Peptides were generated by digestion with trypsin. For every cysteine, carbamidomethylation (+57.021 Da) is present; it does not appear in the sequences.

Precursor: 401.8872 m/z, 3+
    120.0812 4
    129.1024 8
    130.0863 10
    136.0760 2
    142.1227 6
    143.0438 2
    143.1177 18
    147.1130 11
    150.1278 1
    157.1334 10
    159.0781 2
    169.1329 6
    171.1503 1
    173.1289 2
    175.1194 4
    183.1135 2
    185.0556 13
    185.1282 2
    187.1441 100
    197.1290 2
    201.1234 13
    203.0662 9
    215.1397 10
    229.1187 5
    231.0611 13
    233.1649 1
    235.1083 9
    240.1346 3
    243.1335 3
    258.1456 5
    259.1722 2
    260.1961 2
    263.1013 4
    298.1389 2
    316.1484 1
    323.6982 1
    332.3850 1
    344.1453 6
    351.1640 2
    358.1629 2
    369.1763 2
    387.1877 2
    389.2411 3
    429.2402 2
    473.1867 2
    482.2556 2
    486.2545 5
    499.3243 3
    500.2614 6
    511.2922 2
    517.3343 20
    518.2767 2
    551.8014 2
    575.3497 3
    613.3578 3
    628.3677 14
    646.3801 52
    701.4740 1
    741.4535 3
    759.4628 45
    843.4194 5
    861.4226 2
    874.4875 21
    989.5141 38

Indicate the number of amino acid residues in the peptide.
10 residues in total.

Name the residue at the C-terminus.
K, that is, lysine.

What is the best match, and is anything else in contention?
DLSELEEKLK
Match confidence: almost certain

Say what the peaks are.
129.1024 [y1-18], 130.0863 [y1-17], 147.1130 [y1], 201.1234 [a2], 229.1187 [b2], 259.1722 [y4^2+], 260.1961 [y2], 298.1389 [b3-18], 316.1484 [b3], 323.6982 [y5^2+], 369.1763 [internal EEK-18], 387.1877 [internal EEK], 499.3243 [y4-18], 517.3343 [y4], 628.3677 [y5-18], 646.3801 [y5], 741.4535 [y6-18], 759.4628 [y6]